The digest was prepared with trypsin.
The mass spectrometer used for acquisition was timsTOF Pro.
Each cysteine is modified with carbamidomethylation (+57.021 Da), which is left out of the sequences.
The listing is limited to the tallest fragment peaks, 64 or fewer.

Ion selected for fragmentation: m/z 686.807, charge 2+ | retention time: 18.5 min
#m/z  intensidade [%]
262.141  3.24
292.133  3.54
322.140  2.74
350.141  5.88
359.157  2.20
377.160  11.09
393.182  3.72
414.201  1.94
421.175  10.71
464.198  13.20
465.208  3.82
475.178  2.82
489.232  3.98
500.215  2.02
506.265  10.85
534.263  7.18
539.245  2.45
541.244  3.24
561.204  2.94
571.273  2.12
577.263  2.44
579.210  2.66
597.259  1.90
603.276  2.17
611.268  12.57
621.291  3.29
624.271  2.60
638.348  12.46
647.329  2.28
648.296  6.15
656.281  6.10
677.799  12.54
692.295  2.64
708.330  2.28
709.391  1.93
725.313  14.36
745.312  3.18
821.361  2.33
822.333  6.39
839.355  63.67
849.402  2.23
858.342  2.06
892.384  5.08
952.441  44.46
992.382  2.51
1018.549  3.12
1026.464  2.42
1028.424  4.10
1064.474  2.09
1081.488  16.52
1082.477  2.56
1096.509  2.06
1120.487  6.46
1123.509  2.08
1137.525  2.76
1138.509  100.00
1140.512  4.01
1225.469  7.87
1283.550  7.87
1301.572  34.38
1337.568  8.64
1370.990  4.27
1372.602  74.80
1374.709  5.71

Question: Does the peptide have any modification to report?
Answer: Yes, the peptide carries deamidation on N10.

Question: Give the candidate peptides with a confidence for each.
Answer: AYGELNNFSN(+0.98)DK
Posterior probability: 95%

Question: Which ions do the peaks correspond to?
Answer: 262.141 [y2+] | 377.160 [y3+] | 464.198 [y4+] | 611.268 [y5+] | 725.313 [y6+] | 839.355 [y7+] | 952.441 [y8+] | 1081.488 [y9+] | 541.244 [y9++] | 1138.509 [y10+] | 1301.572 [y11+] | 292.133 [b3+] | 421.175 [b4+] | 534.263 [b5+] | 648.296 [b6+] | 359.157 [y3-H2O+] | 822.333 [y7-NH3+] | 1064.474 [y9-NH3+] | 1120.487 [y10-H2O+] | 1283.550 [y11-H2O+] | 745.312 [b7-NH3+] | 892.384 [b8-NH3+] | 506.265 [a5+] | 677.799 [parent-H2O++] | 1372.602 [parent+] | 414.201 [int. GELN]

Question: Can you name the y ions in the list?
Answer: y2, y3, y4, y5, y6, y7, y8, y9, y10 and y11.

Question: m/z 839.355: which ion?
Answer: At m/z 839.355 the ion is y7+, which denotes the last 7 residues (NNFSNDK), charge 1+.